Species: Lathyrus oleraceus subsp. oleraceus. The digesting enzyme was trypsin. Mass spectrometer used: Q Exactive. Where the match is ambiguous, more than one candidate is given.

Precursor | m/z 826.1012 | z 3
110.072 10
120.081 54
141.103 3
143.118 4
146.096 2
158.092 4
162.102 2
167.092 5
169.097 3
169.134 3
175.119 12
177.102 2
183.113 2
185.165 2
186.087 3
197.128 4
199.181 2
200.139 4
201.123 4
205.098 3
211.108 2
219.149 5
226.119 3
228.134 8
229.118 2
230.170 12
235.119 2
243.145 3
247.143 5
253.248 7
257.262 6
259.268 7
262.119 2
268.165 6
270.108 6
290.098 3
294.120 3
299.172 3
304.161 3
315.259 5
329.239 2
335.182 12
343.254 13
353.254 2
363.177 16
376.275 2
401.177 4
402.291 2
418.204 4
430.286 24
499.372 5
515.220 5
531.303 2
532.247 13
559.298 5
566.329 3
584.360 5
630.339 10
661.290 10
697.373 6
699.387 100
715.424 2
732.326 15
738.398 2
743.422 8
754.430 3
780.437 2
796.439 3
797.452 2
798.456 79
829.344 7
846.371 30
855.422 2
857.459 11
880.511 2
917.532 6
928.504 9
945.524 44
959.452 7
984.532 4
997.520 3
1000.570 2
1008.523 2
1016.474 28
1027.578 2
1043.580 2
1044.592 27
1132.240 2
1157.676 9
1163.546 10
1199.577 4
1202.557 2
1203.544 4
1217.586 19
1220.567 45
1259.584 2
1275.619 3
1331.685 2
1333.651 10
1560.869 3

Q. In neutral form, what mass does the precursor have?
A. 2475.282 Da, calculated as (m/z − 1.00728) × 3.

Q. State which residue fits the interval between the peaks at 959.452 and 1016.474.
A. The gap equals 57.022 and corresponds to glycine (G), which has a residue mass of 57.021.

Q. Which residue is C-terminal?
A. Arginine, i.e. R.

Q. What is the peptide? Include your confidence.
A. [+229.1629]-ITASSNLNLLGFGINAENNER, almost certain, 99%

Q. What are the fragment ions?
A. 120.08 = imm F, 158.09 = y1-17, 175.12 = y1, 230.17 = cleaved tag, 262.12 = internal-GFG, 299.17 = internal-INA, 304.16 = y2, 315.26 = a1, 343.25 = b1, 401.18 = y3-17, 418.20 = y3, 515.22 = y4-17, 532.25 = y4, 584.36 = b4-18, 661.29 = y5, 732.33 = y6, 829.34 = y7-17, 846.37 = y7, 959.45 = y8, 1016.47 = y9, 1163.55 = y10, 1202.56 = y11-18, 1203.54 = y11-17, 1220.57 = y11, 1333.65 = y12